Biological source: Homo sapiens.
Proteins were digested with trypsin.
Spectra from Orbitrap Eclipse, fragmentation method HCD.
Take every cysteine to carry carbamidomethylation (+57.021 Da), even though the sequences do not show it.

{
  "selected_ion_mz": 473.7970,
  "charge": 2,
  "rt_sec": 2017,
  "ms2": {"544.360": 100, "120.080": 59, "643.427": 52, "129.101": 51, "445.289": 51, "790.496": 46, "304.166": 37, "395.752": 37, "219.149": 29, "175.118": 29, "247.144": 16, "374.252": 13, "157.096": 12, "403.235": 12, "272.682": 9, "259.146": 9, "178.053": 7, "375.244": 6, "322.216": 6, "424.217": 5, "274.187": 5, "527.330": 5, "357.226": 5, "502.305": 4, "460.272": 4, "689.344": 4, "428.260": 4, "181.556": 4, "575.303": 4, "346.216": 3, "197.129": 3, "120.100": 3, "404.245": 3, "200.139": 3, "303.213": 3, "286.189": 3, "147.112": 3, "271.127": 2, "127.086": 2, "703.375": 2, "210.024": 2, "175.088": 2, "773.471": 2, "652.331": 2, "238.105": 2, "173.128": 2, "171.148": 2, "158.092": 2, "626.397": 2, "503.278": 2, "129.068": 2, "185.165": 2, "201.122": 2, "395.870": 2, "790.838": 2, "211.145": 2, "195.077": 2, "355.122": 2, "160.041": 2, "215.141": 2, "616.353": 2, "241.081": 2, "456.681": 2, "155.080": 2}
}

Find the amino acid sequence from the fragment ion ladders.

Precursor (2+) at m/z 473.7970: neutral mass 945.579 Da.

The y ladder begins at 19.018 (water plus a proton) and is read from the C-terminus:
y1 175.118: +156.100 = R
y2 303.213: +128.095 = K
y3 374.252: +71.039 = A
y4 445.289: +71.037 = A
y5 544.360: +99.071 = V
y6 643.427: +99.067 = V
y7 790.496: +147.069 = F
Subtract the last y ion from the whole peptide (MH+): 156.09 = possibly R, or G + V

b series (read from the N-terminus; start 1.007, a proton):
b? 157.096: +156.089 = possibly R, or G + V
b? 304.166: +147.070 = F
b? 403.235: +99.069 = V
b? 502.305: +99.070 = V

The steps fix [gap 156.089]FVVAAKR, where a mass stands for residues that they leave open.

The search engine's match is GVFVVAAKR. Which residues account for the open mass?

156.089: GV, 156.090 by calculation
Its calculated mass is 945.576 Da, and the precursor gives 945.579.

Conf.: 0.99
Identified fragments: 544.360 (y(5)), 120.080 (immonium F), 643.427 (y(6)), 129.101 (a(2)), 445.289 (y(4)), 790.496 (y(7)), 304.166 (b(3)), 395.752 (y(7) 2+), 219.149 (int(VF-CO)), 175.118 (y(1)), 247.144 (int(VF)), 374.252 (y(3)), 157.096 (b(2)), 403.235 (b(4)), 272.682 (y(5) 2+), 322.216 (y(6) 2+), 527.330 (y(5)-NH3), 357.226 (y(3)-NH3), 502.305 (b(5)), 428.260 (y(4)-NH3), 346.216 (int(VFV)), 200.139 (int(AK)), 303.213 (y(2)), 286.189 (y(2)-NH3), 773.471 (y(7)-NH3), 158.092 (y(1)-NH3), 626.397 (y(6)-NH3)